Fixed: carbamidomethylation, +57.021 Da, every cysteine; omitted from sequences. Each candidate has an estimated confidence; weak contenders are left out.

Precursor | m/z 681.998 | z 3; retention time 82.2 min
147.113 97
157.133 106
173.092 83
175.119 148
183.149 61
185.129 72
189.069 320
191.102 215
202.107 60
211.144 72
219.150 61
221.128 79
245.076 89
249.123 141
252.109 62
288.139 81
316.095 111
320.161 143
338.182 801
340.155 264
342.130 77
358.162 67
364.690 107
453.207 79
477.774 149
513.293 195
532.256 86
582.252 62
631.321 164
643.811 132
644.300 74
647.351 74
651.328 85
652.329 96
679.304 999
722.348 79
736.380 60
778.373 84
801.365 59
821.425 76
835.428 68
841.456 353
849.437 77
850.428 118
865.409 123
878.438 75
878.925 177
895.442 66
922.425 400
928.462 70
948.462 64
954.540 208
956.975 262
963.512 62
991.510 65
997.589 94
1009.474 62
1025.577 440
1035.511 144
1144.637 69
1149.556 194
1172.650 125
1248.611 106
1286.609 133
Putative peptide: MGVDELLHNLGSVPEDYR (99%)
Calculated monoisotopic mass: 2042.9731 Da | Explained intensity: 55% | Backbone bonds with an ion: 15 of 17 | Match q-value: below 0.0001 | Protein's organism: Ectocarpus siliculosus | Precursor neutral mass: 2042.972 Da
Identified fragments:
175.119	y1
338.182	y2
453.207	y3
582.252	y4
679.304	y5
340.155	y5^2+
778.373	y6
865.409	y7
922.425	y8
1035.511	y9
1149.556	y10
1286.609	y11
643.811	y11^2+
821.425	y14^2+
878.925	y15^2+
928.462	y16^2+
956.975	y17^2+
189.069	b2
288.139	b3
895.442	b8
1009.474	b9
948.462	y17-NH3^2+
1248.611	b12-H2O
245.076	DE internal
252.109	HN internal
342.130	PED internal
358.162	DEL internal

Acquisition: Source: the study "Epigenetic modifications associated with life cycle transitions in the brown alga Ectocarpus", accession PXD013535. Organism: Ectocarpus siliculosus. The proteins underwent trypsin digestion. Instrument: Q Exactive HF-X, HCD.